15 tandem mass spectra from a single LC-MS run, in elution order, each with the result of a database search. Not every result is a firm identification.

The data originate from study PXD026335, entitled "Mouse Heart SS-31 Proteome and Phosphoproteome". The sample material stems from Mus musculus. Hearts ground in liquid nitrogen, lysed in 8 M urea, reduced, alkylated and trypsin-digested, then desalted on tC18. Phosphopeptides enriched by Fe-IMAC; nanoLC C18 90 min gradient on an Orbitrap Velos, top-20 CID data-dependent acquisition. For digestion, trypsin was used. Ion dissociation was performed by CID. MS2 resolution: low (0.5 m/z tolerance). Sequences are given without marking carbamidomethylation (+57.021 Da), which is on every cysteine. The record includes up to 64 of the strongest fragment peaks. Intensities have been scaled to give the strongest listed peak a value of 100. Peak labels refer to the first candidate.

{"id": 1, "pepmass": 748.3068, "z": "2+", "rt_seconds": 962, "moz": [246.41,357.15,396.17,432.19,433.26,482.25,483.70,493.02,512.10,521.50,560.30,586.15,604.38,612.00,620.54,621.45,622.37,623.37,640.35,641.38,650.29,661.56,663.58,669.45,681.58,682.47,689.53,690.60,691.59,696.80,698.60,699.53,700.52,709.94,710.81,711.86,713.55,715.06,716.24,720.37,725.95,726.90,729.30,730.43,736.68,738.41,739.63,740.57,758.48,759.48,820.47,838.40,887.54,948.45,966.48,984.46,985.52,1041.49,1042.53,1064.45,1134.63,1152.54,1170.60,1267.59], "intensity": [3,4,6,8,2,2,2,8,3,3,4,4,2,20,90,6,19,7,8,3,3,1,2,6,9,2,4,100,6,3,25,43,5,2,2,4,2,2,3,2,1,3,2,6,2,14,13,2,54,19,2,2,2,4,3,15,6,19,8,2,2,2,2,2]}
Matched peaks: 432.19 y4, 560.30 y5, 758.48 y7, 984.46 y9, 1041.49 y10, 1170.60 y11, 669.45 y12++, 512.10 b5, 738.41 b7, 1064.45 b10, 620.54 y12-H3PO4++, 640.35 b7-H3PO4, 838.40 b9-H3PO4, 699.53 precursor-H3PO4++, 433.26 y4 isotope, 641.38 b7-H3PO4 isotope, 759.48 y7 isotope, 985.52 y9 isotope, 1042.53 y10 isotope
Top hit: ASS[Phospho]EGPEPTQGEAR, probability 0.80; else AS[Phospho]SEGPEPTQGEAR, probability 0.20
Measured neutral mass: 1494.599 Da

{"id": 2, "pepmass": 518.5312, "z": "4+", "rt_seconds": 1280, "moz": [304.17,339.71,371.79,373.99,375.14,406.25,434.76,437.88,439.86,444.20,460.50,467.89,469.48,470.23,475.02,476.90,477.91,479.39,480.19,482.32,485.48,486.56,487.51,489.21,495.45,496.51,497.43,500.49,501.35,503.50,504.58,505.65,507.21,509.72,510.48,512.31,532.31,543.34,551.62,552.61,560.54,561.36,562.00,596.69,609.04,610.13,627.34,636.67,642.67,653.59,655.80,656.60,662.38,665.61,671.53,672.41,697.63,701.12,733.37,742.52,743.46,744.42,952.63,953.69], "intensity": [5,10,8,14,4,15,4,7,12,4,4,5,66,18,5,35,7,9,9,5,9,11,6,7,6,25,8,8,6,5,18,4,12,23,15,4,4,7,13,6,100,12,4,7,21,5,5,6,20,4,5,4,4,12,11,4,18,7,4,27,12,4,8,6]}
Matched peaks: 543.34 y5, 671.53 y6, 742.52 y7, 371.79 y7++, 952.63 y9, 476.90 y9++, 697.63 y13++, 339.71 b6++, 439.86 b8++, 496.51 b9++, 560.54 b10++, 665.61 b12++, 701.12 b13++, 642.67 b18+++, 551.62 b10-H2O++, 609.04 b11++ or b17+++, 672.41 y6 isotope, 743.46 y7 isotope, 953.69 y9 isotope
Top hit: [Formyl]-KKGQHAAEIQPLAQSHATK, probability 0.75
Measured neutral mass: 2070.096 Da

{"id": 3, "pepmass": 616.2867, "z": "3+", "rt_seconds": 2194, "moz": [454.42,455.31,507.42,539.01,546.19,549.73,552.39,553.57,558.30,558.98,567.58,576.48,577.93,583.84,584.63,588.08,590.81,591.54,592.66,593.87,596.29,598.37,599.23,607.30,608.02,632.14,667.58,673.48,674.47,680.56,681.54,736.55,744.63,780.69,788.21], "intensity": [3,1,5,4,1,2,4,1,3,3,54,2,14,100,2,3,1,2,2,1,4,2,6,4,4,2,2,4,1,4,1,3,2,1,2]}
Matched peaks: 673.48 y6, 744.63 y7, 507.42 y10++, 596.29 b5, 552.39 b10++, 588.08 b11++, 539.01 b11-H3PO4++, 567.58 b12-H3PO4++, 583.84 precursor-H3PO4+++, 674.47 y6 isotope
Top hit: LRDPNAS[Phospho]PGDAGEQAIR, probability 0.99
Monoisotopic mass: 1845.8371 Da
Measured neutral mass: 1845.838 Da
Termini: one end was not made by the enzyme
Stretches of unproven order: L1-N5, A6-S7, P8-D10, G12-R17

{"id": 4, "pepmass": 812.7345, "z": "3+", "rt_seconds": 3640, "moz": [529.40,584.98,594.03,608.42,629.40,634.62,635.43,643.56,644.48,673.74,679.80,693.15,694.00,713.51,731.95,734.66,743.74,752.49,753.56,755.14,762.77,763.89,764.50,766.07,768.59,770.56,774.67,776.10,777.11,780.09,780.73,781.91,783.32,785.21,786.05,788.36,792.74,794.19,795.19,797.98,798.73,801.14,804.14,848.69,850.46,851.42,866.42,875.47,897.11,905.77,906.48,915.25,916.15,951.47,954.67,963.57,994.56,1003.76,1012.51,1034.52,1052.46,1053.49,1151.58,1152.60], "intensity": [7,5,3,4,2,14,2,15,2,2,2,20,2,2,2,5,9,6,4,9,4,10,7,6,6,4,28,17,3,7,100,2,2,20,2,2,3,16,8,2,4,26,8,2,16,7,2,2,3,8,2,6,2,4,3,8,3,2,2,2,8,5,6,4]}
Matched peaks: 529.40 y5, 850.46 y8, 951.47 y9, 1052.46 y10, 1151.58 y11, 608.42 b6, 875.47 b9, 594.03 b12++, 693.15 b14++, 743.74 b15++, 794.19 b16++, 752.49 y8-H3PO4, 1034.52 y10-H2O, 634.62 b13-H2O++, 785.21 b16-H2O++, 905.77 b19-H3PO4++, 643.56 b13++ or y19+++, 851.42 y8 isotope
Top hit: VGSHQVPGLHSSVVTTPGS[Phospho]PSLGR, probability 0.90; else VGSHQVPGLHSSVVTTPGSPS[Phospho]LGR, probability 0.05
Monoisotopic mass: 2435.1958 Da
Measured neutral mass: 2435.182 Da
Termini: one end was not made by the enzyme
Stretches of unproven order: V1-V6, P7-L9, H10-S12, P17-S19, P20-R24

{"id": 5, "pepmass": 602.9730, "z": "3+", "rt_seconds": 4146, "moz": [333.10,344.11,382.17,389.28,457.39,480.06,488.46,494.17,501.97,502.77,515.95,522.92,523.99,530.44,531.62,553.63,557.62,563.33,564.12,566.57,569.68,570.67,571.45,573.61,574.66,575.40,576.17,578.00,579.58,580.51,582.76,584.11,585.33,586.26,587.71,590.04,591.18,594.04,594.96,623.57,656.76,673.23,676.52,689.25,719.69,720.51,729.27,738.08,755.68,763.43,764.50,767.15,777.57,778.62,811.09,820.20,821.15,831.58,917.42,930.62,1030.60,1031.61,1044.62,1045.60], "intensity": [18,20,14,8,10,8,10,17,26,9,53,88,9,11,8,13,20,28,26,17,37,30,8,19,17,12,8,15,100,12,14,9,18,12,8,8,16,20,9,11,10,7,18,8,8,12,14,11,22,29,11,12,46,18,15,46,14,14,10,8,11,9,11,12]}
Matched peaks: 333.10 y2, 563.33 y4, 676.52 y5, 777.57 y6, 389.28 y6++, 1044.62 y9, 522.92 y9++, 587.71 y10++, 755.68 y13++, 820.20 y14++, 579.58 y15+++, 763.43 b7, 917.42 b9, 1030.60 b10, 515.95 b10++, 566.57 b11++, 673.23 b13++, 738.08 b14++, 764.50 b7 isotope, 778.62 y6 isotope, 1031.61 b10 isotope
Top hit: APEAQHEPGITITEWK, probability 0.99
Monoisotopic mass: 1805.8948 Da
Measured neutral mass: 1805.897 Da
Termini: one end was not made by the enzyme
Stretches of unproven order: A4-H6, P8-G9, W15-K16

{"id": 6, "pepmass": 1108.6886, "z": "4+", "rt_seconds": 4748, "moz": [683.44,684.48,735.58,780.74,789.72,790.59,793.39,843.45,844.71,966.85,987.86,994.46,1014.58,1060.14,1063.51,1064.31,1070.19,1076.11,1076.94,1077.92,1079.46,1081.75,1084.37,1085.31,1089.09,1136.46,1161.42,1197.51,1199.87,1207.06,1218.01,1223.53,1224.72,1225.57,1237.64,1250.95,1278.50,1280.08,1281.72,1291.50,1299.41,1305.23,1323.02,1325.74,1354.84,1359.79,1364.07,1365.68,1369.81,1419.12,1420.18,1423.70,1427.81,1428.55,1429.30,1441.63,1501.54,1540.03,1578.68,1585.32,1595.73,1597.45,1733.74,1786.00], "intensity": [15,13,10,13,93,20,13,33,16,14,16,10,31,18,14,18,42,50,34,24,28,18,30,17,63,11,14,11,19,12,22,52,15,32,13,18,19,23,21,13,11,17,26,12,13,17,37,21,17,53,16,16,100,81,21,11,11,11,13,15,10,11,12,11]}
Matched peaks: 683.44 y5, 843.45 y6, 1063.51 y8, 1223.53 y9, 789.72 y13++, 1359.79 y22++, 1299.41 b11, 793.39 b14++, 1014.58 b18++, 1427.81 b24++, 1595.73 b28-H2O++, 1423.70 y11 or y23++, 1084.37 precursor-H3PO4++++, 1224.72 y9 isotope
Top hit: EGSS[Phospho]EEESREVTGQQDAQEYENYQPGSLCGYCSFCNR at M+1, probability 0.30; else EGS[Phospho]SEEESREVTGQQDAQEYENYQPGSLCGYCSFCNR at M+1, probability 0.25; else EGSSEEES[Phospho]REVTGQQDAQEYENYQPGSLCGYCSFCNR at M+1, probability 0.10
Measured neutral mass: 4430.725 Da (M+1 peak)

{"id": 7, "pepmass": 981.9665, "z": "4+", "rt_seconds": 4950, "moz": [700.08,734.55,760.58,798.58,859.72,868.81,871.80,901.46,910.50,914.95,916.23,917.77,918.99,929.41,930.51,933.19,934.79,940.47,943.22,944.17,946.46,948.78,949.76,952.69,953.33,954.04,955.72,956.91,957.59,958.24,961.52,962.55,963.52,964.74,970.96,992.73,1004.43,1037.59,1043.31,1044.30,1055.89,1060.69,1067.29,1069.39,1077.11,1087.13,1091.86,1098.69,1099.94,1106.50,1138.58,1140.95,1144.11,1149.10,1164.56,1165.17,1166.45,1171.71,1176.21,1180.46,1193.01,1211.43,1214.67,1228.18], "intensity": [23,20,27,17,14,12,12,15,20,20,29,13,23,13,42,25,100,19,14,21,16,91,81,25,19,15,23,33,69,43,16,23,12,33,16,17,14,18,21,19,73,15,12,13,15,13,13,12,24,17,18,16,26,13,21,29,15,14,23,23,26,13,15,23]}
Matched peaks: none
Top hit: unidentified
Measured neutral mass: 3923.837 Da

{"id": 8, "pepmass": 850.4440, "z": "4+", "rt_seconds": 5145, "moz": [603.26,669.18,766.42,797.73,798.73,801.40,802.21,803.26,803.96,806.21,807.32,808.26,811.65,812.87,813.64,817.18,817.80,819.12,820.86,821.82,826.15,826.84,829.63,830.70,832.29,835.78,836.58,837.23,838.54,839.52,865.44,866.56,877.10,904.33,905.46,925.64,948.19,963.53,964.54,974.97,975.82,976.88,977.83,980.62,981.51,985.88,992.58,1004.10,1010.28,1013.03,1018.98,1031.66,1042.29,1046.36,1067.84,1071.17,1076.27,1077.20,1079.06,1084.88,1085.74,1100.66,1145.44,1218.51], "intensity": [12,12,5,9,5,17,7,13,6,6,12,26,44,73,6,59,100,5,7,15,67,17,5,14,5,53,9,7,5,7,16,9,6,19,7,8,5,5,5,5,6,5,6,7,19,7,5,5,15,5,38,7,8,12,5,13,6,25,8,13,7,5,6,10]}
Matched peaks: 669.18 y12++, 835.78 y15++, 904.33 y16++, 603.26 y16+++, 1218.51 y22++, 812.87 y22+++, 963.53 b9, 974.97 b18++, 826.15 precursor-H3PO4++++
Top hit: VASLS[Phospho]PARTPPASLYHGYLPENGVLRPEPTK at M+1, probability 0.30; else VAS[Phospho]LSPARTPPASLYHGYLPEN[Deamidated]GVLRPEPTK, probability 0.25; else VAS[Phospho]LSPARTPPASLYHGYLPENGVLRPEPTK at M+1, probability 0.05
Measured neutral mass: 3397.747 Da (M+1 peak)

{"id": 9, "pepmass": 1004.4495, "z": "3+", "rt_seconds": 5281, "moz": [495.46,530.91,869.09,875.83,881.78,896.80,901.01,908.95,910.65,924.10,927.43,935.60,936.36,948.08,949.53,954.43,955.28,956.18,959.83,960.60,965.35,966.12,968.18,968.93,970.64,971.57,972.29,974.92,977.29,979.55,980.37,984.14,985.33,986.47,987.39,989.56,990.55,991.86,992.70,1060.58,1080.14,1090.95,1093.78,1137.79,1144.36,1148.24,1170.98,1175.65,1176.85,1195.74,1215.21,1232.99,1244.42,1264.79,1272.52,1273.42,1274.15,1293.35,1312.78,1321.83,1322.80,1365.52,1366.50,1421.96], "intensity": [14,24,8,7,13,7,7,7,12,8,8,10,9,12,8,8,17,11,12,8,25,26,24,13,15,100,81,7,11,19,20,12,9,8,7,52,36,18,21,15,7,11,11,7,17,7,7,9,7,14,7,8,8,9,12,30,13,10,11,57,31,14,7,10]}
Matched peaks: 989.56 y9, 1060.58 y10, 530.91 y10++, 1175.65 y11, 896.80 y17++, 1144.36 y21++, 1244.42 y23++, 1273.42 y24++, 1365.52 y26++, 910.65 y26+++, 1421.96 y27++, 1272.52 b26-H3PO4++ or y25-H3PO4++, 1312.78 b26-H2O++ or y25-H2O++, 1321.83 y25++ or b26++, 971.57 precursor-H3PO4+++, 990.55 y9 isotope
Top hit: APLSPGVTTT[Phospho]LTDDEDAADAPGTFSMGHR at M+1, probability 0.35; else APLSPGVTTTLT[Phospho]DDEDAADAPGTFSMGHR at M+1, probability 0.25; else APLSPGVTT[Phospho]TLTDDEDAADAPGTFSMGHR at M+1, probability 0.15; else APLSPGVT[Phospho]TTLTDDEDAADAPGTFSMGHR at M+1, probability 0.05
Measured neutral mass: 3010.327 Da (M+1 peak)

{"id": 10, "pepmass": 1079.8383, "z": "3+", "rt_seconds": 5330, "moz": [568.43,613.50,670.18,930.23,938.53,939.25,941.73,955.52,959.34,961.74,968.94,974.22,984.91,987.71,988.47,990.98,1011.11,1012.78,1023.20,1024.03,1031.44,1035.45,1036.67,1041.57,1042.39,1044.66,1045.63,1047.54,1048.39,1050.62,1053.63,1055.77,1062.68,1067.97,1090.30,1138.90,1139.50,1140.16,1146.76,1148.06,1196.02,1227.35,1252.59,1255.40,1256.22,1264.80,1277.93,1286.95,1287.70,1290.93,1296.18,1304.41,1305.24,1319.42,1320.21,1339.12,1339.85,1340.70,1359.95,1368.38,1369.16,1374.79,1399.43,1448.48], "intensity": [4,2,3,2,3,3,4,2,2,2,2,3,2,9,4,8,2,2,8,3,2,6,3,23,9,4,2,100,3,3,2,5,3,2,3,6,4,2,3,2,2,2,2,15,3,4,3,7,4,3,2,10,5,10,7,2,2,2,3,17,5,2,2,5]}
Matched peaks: 568.43 y5, 987.71 y17++, 1304.41 y23++, 1339.85 y24++, 1368.38 y25++, 1264.80 b13, 930.23 b19++, 1050.62 b21++, 1090.30 y20-H3PO4++, 1146.76 y21-H3PO4++, 1255.40 y23-H3PO4++, 1290.93 y24-H3PO4++, 1319.42 y25-H3PO4++, 613.50 b7-H2O, 1041.57 b21-H2O++, 1286.95 b25-H3PO4++, 1399.43 b27-H3PO4++, 1047.54 precursor-H3PO4+++
Top hit: IGFGQGAGCLSTDTGEHLGLQFQQS[Phospho]PKPAR, probability 0.95
Monoisotopic mass: 3236.5074 Da
Measured neutral mass: 3236.493 Da
Termini: one end was not made by the enzyme
Stretches of unproven order: I1-Q5, G8-D13, T14-G19, L20-Q21, F22-S25, P26-R30

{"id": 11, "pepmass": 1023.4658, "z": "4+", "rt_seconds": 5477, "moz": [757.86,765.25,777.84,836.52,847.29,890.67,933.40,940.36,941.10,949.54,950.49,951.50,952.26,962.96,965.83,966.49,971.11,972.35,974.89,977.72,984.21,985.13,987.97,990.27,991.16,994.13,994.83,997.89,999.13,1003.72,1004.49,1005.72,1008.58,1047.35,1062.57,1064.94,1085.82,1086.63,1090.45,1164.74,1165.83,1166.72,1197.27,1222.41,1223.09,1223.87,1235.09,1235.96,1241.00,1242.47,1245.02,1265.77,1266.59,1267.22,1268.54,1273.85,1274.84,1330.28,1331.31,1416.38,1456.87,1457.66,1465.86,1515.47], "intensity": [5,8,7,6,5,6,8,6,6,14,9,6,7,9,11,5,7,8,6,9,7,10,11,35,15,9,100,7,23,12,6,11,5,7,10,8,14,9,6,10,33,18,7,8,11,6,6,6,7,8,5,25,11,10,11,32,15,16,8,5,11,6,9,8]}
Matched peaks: 941.10 y17++, 1005.72 y18++, 1165.83 y20++, 1222.41 y21++, 1265.77 y22++, 1330.28 y23++, 1223.09 y33+++, 765.25 b8, 836.52 b9, 949.54 b10, 1062.57 b11, 1273.85 b35+++, 1465.86 y26-H3PO4++, 999.13 precursor-H3PO4++++, 950.49 b10 isotope
Top hit: ATNHGVGQAILTS[Phospho]TESLCCETSSFSDKYGLGHVTEPR at M+1, probability 0.40; else ATNHGVGQAILTST[Phospho]ESLCCETSSFSDKYGLGHVTEPR at M+1, probability 0.25; else ATNHGVGQAILT[Phospho]STESLCCETSSFSDKYGLGHVTEPR at M+1, probability 0.20; else ATNHGVGQAILTSTES[Phospho]LCCETSSFSDKYGLGHVTEPR at M+1, probability 0.10
Measured neutral mass: 4089.834 Da (M+1 peak)

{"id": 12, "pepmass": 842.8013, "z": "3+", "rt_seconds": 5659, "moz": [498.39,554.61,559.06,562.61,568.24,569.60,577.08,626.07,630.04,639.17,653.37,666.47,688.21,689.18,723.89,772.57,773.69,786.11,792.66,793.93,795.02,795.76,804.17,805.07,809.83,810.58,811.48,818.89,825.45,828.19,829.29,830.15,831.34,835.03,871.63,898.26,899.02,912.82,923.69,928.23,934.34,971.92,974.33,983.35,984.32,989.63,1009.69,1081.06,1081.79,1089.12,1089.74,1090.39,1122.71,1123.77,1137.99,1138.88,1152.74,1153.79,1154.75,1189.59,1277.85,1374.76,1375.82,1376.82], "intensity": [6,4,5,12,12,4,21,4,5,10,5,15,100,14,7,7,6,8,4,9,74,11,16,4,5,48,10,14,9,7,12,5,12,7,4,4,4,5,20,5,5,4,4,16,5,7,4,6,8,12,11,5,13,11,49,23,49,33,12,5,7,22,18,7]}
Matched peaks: 562.61 y5, 772.57 y7, 1277.85 y11, 1374.76 y12, 688.21 y12++, 792.66 b7, 1081.79 b10, 1152.74 b11, 577.08 b11++, 983.35 b18++, 1081.06 b20++, 1137.99 b21++, 829.29 b16-H3PO4++, 934.34 b18-H3PO4++, 1089.12 b21-H3PO4++, 639.17 y12-H3PO4++ or y11++, 810.58 precursor-H3PO4+++, 1153.79 b11 isotope, 1375.82 y12 isotope
Top hit: SKRPIPISTTAPPIQS[Phospho]PLPVIPH, probability 0.90
Monoisotopic mass: 2525.3771 Da
Measured neutral mass: 2525.382 Da
Termini: one end was not made by the enzyme
Stretches of unproven order: S1-I7, S8-T10, P13-S16, P17-L18, P19-V20, P22-H23

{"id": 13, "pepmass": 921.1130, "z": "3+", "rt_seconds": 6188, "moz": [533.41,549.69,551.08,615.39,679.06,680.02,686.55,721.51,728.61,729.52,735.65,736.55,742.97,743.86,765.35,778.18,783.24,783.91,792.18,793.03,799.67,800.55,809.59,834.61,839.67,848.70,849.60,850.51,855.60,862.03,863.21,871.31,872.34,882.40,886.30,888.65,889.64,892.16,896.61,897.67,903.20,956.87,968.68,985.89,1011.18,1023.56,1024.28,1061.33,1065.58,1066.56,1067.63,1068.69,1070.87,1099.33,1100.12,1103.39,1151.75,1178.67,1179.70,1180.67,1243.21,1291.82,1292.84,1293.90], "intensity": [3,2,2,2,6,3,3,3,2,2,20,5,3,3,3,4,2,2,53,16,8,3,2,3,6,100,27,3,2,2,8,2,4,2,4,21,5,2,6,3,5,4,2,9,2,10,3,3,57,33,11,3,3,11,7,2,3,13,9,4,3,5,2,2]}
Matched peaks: 855.60 y7, 968.68 y8, 1065.58 y9, 1178.67 y10, 1291.82 y11, 765.35 b6, 896.61 b7, 679.06 b11++, 735.65 b12++, 792.18 b13++, 848.70 b14++, 686.55 b12-H3PO4++, 742.97 b13-H3PO4++, 799.67 b14-H3PO4++, 897.67 b7 isotope, 1066.56 y9 isotope, 1179.70 y10 isotope, 1292.84 y11 isotope
Top hit: RRS[Phospho]LGDMSDEELLLPIDDYLAMK at M+1, probability 0.60; else RRSLGDMS[Phospho]DEELLLPIDDYLAMK at M+1, probability 0.35
Measured neutral mass: 2760.317 Da (M+1 peak)

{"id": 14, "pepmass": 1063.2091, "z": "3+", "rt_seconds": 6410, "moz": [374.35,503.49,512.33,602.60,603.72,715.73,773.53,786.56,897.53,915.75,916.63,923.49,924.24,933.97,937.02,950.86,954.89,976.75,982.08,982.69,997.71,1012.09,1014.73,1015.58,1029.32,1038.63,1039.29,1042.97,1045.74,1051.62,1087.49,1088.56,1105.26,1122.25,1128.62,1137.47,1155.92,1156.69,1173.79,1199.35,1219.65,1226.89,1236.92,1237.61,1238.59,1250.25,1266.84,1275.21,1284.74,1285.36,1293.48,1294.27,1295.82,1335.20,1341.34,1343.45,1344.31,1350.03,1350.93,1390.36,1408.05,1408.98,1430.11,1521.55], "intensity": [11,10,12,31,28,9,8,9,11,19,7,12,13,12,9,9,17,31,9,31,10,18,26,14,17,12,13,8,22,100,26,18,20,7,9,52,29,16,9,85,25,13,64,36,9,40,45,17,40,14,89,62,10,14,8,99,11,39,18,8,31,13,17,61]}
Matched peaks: 374.35 y3, 503.49 y4, 602.60 y5, 715.73 y6, 786.56 y7, 915.75 y8, 1014.73 y9, 1226.89 y11, 976.75 y18++, 1012.09 y19++, 1105.26 y21++, 1155.92 y22++, 1199.35 y23++, 1293.48 y25++, 1350.03 y26++, 1430.11 y27++, 982.69 y28+++, 1236.92 b12, 1137.47 b22++, 1343.45 b26++, 1408.05 b27++, 1521.55 b29++, 997.71 y9-NH3, 773.53 b7-H2O, 1029.32 b20-H2O++, 1295.82 a13, 924.24 b18++ or y17-H2O++, 916.63 y8 isotope, 1015.58 y9 isotope
Top hit: [Formyl]-TLSCLSTSTDAASVVHSTDLVVEAIVENLK, probability 0.85
Monoisotopic mass: 3186.5966 Da
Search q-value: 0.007
Measured neutral mass: 3186.605 Da
Stretches of unproven order: T1-L2, S6-T7, D10-A11, S13-D19, L20-V21, N28-L29

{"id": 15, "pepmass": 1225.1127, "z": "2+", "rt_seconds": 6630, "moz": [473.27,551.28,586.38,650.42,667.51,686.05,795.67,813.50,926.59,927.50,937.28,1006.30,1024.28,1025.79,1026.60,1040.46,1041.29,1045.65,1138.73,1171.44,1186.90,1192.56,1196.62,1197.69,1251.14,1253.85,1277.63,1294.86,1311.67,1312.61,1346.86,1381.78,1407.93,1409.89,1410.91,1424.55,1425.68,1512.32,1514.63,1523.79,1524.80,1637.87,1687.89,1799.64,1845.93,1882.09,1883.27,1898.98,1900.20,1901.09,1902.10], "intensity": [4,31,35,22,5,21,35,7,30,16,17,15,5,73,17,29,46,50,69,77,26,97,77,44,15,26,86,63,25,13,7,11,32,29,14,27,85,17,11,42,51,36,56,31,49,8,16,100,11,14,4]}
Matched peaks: 551.28 y4, 650.42 y5, 1040.46 y8, 1196.62 y10, 1311.67 y11, 1424.55 y12, 1523.79 y13, 473.27 b4, 586.38 b5, 813.50 b7, 1025.79 b9, 1138.73 b10, 1253.85 b11, 1409.89 b13, 1898.98 b17, 667.51 b6-H2O, 1882.09 b17-NH3, 1381.78 a13, 926.59 b8 or y7, 1026.60 b9 isotope, 1197.69 y10 isotope, 1312.61 y11 isotope, 1410.91 b13 isotope
Top hit: [Formyl]-SEVELVQIVIDGVNYLVDCEK, probability 0.90
Monoisotopic mass: 2448.2094 Da
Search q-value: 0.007
Measured neutral mass: 2448.211 Da
Stretches of unproven order: S1-E4, V6-Q7, G12-V13, N14-L16, D18-K21